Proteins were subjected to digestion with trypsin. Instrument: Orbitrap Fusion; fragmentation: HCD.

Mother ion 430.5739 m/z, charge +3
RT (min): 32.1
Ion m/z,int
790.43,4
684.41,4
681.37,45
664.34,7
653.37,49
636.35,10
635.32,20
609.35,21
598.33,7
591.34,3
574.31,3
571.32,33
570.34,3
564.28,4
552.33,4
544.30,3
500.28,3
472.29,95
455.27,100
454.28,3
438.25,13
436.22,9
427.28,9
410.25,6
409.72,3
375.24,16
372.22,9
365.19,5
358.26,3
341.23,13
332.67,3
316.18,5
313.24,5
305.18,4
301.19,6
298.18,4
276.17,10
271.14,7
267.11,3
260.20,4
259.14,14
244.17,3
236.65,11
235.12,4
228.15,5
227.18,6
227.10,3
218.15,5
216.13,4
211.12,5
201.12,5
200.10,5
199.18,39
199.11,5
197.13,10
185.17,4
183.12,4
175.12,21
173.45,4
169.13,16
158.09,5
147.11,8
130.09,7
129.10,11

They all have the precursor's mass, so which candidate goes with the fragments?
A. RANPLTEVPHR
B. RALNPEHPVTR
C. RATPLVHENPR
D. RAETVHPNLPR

B, peptide RALNPEHPVTR. Matching b and y ions: 4 for A, 13 for B, 2 for C and 2 for D.

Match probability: 0.99
Peaks accounted for: y1-17 (158.09); internal-PV-28 (169.13); y1 (175.12); internal-PV (197.13); internal-PE-28 (199.11); internal-VT (201.12); b2-17 (211.12); internal-PE (227.10); b2 (228.15); internal-HP (235.12); y4^2+ (236.65); y2-17 (259.14); internal-EH (267.11); y2 (276.17); internal-PVT (298.18); y5^2+ (305.18); a3 (313.24); b6-17^2+ (332.67); b3 (341.23); y3 (375.24); b7^2+ (409.72); a4 (427.28); b4-17 (438.25); y4-18 (454.28); b4 (455.27); y4 (472.29); b5 (552.33); y5-18 (591.34); y5 (609.35); a6 (653.37); b6-17 (664.34); b6 (681.37)